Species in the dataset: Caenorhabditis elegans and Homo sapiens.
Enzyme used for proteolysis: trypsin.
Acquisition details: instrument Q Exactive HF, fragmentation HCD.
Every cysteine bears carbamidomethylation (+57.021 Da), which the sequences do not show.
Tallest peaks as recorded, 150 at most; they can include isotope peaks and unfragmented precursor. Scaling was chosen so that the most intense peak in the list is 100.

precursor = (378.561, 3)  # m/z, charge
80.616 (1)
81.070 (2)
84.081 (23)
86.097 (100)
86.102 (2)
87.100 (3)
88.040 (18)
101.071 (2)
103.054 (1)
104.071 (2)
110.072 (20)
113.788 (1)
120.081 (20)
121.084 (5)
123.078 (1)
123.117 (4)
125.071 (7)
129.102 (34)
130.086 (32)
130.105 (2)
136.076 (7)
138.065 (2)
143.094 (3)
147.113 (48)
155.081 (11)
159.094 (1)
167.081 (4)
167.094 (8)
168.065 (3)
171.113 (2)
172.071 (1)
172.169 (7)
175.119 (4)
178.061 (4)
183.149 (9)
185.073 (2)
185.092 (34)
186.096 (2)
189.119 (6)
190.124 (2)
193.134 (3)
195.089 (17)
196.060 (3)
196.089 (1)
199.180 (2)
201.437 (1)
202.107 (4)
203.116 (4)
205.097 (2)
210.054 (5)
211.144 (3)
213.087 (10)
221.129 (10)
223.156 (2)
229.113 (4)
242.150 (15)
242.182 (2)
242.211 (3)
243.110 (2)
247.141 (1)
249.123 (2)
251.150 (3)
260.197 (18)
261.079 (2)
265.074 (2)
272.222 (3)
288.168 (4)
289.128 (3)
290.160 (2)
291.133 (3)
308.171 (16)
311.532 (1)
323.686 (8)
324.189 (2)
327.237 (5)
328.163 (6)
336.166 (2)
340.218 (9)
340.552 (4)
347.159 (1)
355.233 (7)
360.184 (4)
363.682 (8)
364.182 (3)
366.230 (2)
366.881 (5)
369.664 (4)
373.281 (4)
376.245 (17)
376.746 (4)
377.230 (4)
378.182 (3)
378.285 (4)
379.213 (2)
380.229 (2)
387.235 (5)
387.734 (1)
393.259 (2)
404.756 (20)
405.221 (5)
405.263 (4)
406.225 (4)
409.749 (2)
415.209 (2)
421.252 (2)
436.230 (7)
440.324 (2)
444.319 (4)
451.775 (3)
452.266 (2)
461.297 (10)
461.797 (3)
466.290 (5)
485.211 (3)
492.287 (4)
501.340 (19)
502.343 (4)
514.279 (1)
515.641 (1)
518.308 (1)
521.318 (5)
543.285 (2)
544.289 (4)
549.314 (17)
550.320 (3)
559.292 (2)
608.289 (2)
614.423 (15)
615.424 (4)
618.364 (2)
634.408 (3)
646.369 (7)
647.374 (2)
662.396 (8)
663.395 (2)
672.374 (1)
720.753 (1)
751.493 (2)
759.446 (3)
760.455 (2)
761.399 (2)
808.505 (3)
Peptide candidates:
* DPLGHLGAIIK - 0.99
Chemical formula: C52H88N14O14
Calculated mass: 1132.6604 Da
Explained intensity: 61%
Backbone bonds with an ion: 10 of 10
Observed mass: 1132.661 Da
Residues whose order the peaks leave open: none
Peak assignments: 84.081 (imm(K-NH3)) | 86.097 (imm(L/I)) | 87.100 (imm(L/I) isotope) | 88.040 (a1) | 110.072 (imm(H)) | 129.102 (y1-H2O) | 130.086 (y1-NH3) | 130.105 (y1-H2O isotope) | 147.113 (y1) | 167.094 (int(GH-CO)) | 171.113 (int(LG)) | 183.149 (int(PL-CO)) | 185.092 (a2) | 186.096 (a2 isotope) | 195.089 (int(GH)) | 211.144 (int(PL)) | 213.087 (b2) | 223.156 (int(HL-CO)) | 242.150 (int(LGA)) | 251.150 (int(HL)) | 260.197 (y2) | 308.171 (int(LGH)) | 340.218 (y10+++) | 340.552 (y10+++ isotope) | 355.233 (int(LGAI)) | 373.281 (y3) | 376.245 (y7++) | 376.746 (y7++ isotope) | 404.756 (y8++) | 405.221 (int(PLGH)) | 444.319 (y4) | 461.297 (y9++) | 461.797 (y9++ isotope) | 501.340 (y5) | 502.343 (y5 isotope) | 518.308 (int(PLGHL)) | 614.423 (y6) | 615.424 (y6 isotope) | 761.399 (b8) | 808.505 (y8)